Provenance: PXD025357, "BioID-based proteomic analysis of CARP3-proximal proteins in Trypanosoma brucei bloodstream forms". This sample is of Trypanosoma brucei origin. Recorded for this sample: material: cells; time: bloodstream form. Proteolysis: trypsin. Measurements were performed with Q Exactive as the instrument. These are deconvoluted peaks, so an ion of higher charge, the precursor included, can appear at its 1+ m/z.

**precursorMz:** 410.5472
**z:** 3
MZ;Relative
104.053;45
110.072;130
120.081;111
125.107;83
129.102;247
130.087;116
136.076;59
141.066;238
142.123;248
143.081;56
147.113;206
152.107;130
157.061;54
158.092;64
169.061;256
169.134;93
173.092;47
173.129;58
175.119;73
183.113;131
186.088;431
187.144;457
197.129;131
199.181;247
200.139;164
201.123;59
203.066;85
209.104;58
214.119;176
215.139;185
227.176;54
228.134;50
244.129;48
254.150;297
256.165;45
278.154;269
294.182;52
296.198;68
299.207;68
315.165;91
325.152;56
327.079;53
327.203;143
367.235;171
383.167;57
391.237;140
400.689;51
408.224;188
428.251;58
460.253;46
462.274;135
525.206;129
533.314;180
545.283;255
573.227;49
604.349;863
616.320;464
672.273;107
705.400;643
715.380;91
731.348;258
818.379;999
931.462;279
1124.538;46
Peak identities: 147.113 is y1+, 294.182 is y2+, 408.224 is y3+, 545.283 is y4+, 616.320 is y5+, 731.348 is y6+, 818.379 is y7+, 931.462 is y8+, 186.088 is b2+, 129.102 is y1-H2O+, 130.087 is y1-NH3+, 400.689 is y7-H2O++, 169.061 is b2-NH3+, 158.092 is a2+, 428.251 is int(NLLS), 110.072 is imm(H), 120.081 is imm(F)
Top candidate: ANLLSDAHNFK - confident, 99%
Elemental formula: C54H84N16O17
Error: -0.2 ppm
Intensity explained: 38%
Bonds covered: 9 of 10
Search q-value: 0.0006
Precursor neutral mass: 1228.620 Da
Residues the ladder does not order: A1-N2